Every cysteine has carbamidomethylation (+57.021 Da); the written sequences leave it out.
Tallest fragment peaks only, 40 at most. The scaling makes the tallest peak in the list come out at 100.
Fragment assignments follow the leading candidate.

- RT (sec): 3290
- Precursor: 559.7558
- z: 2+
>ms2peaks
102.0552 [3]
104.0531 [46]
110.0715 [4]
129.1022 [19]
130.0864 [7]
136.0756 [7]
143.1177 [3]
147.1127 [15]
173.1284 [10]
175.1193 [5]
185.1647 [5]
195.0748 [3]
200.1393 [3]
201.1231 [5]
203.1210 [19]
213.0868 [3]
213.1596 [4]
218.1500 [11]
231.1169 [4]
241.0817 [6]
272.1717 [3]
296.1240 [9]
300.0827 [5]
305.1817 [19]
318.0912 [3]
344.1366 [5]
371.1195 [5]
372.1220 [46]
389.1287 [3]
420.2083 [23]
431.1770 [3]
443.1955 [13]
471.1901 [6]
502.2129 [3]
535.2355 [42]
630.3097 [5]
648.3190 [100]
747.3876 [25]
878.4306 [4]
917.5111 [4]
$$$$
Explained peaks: 147.11 (y1 +K) | 218.15 (y2 +A) | 305.18 (y3 +S) | 420.21 (y4 +D) | 535.24 (y5 +D) | 648.32 (y6 +L) | 747.39 (y7 +V) | 878.43 (y8 +M) | 241.08 (b2 +EE(-18.01)) | 372.12 (b3 +M) | 471.19 (b4 +V) | 129.10 (y1-H2O) | 130.09 (y1-NH3) | 200.14 (y2-H2O) | 201.12 (y2-NH3) | 630.31 (y6-H2O) | 102.06 (a1) | 213.09 (a2) | 443.20 (a4) | 185.16 (int VL-CO) | 203.12 (int MV-CO) | 213.16 (int VL) | 231.12 (int MV) | 300.08 (int DDS-H2O) | 318.09 (int DDS) | 389.13 (int DDSA) | 431.18 (int LDDS) | 104.05 (Imm-M)
Plausible peptides:
1. EE(-18.01)MVLDDSAK (low)
2. E(-18.01)EMVLDDSAK (low)
The doubt is over which residue is modified.
Neutral mass: 1117.497 Da

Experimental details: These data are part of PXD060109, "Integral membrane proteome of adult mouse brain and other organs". The sample originates from Mus musculus. The sample: genotype: wild type; material: skeletal muscle; extract: integral membrane fraction (carbonate-extracted); time: adult. Cleavage enzyme: trypsin.